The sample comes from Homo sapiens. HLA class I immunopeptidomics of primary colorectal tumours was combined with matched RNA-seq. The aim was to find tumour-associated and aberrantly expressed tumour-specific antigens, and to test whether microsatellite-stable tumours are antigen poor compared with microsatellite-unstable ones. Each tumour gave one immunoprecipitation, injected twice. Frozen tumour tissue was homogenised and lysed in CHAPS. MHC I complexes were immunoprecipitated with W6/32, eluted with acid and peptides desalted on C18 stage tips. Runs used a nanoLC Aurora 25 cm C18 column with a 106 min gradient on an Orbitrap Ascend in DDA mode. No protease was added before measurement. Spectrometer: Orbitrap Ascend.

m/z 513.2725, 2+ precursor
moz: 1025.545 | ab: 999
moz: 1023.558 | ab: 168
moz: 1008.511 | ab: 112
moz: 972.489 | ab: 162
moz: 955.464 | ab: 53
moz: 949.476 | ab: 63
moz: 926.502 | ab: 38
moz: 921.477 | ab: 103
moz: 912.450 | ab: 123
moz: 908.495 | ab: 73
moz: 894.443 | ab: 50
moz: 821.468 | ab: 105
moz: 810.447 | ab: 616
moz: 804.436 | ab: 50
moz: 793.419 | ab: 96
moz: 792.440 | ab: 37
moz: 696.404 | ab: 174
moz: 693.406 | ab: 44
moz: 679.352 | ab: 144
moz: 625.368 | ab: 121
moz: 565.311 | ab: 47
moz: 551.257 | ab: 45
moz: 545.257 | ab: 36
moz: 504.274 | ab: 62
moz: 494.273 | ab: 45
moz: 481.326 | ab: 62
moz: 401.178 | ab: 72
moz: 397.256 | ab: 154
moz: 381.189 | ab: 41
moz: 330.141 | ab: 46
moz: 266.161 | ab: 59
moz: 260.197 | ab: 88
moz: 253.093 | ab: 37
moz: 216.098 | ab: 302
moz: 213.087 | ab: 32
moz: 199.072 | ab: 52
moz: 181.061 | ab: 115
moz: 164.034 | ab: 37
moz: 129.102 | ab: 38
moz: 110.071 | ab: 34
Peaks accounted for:
110.07	immonium H
199.07	b2-NH3
216.10	b2
253.09	int DH
260.20	y2
266.16	int HK
330.14	b3
381.19	int DHK
397.26	y3
401.18	b4
494.27	y4-H2O
625.37	y5
696.40	y6
792.44	y7-H2O
793.42	y7-NH3
810.45	y7
894.44	b8
921.48	y8-NH3
1025.55	prec
Likeliest peptide: SQNAIDHKI [99%]
Modified residues: none; Precursor mass error: +0.3 ppm; Matched intensity: 66%; Bond coverage: 6 of 8; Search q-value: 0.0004; Source protein: ATPase family AAA domain-containing protein 2 (ATAD2, Q6PL18); Location: 1190-1198; Neutral mass: 1024.530 Da; Stretches of unproven order: S1-Q2, I5-D6
Likely co-fragmented peptide: RPKVPDQSV, charge 2, m/z 513.29; its peaks: b4 481.33, y5 545.26, b6 693.41, b7 821.47, b8 908.50